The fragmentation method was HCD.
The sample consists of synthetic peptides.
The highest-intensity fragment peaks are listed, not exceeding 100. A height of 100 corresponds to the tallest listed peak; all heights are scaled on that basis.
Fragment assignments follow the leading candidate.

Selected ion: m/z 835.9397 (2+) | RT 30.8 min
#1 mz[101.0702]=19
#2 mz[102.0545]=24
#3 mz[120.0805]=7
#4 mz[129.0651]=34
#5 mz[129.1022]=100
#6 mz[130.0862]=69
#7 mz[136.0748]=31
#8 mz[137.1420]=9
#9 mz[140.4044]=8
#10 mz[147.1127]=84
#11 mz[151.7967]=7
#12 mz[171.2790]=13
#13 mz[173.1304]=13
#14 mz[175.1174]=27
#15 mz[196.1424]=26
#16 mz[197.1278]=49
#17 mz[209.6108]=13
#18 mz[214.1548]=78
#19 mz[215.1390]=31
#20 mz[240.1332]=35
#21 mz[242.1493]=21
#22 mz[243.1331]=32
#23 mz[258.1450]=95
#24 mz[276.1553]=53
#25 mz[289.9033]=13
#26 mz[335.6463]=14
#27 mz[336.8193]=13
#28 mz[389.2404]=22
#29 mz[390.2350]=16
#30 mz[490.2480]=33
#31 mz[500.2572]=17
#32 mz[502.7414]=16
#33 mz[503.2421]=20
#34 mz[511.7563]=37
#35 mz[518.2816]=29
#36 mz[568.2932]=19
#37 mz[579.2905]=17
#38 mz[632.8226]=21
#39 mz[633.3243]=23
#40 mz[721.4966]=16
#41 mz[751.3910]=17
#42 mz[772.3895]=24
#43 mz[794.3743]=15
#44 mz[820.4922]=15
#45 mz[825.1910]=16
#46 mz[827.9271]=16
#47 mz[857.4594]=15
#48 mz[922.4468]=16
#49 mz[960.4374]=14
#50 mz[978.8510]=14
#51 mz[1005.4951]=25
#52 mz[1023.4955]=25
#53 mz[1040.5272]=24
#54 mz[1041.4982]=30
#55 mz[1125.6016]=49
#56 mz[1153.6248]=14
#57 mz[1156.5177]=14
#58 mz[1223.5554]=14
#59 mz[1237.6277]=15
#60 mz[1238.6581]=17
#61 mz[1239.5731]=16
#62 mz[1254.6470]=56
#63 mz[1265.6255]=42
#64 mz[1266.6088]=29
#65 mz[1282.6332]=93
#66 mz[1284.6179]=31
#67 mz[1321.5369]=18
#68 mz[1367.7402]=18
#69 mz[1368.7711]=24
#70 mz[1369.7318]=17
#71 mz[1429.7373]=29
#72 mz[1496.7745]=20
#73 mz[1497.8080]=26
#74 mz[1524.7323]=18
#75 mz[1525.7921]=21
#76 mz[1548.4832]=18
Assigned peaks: a1 (101.0702) | imm E (102.0545) | y1-H2O (129.1022) | y1-NH3 (130.0862) | imm Y (136.0748) | y1 (147.1127) | internal-TL-H2O (197.1278) | a2 (214.1548) | internal-TL (215.1390) | b2 (242.1493) | internal-LE (243.1331) | y2-H2O (258.1450) | y2 (276.1553) | y3 (389.2404) | b8-H2O++ (511.7563) | y4 (518.2816) | b9-H2O++ (568.2932) | b10-H2O++ (632.8226) | b10-H2O++ isotope (633.3243) | b6-NH3 (794.3743) | b7-NH3 (922.4468) | b8-NH3 (1023.4955) | b8 (1040.5272) | a10 (1254.6470) | b10-NH3 (1265.6255) | b10 (1282.6332) | y11 (1429.7373) | y12-NH3 (1525.7921)
Proposed peptide: QIYSRYQTLELEK - confident, 99%
Modifications: none; Monoisotopic mass: 1669.8675 Da; Intensity explained: 56%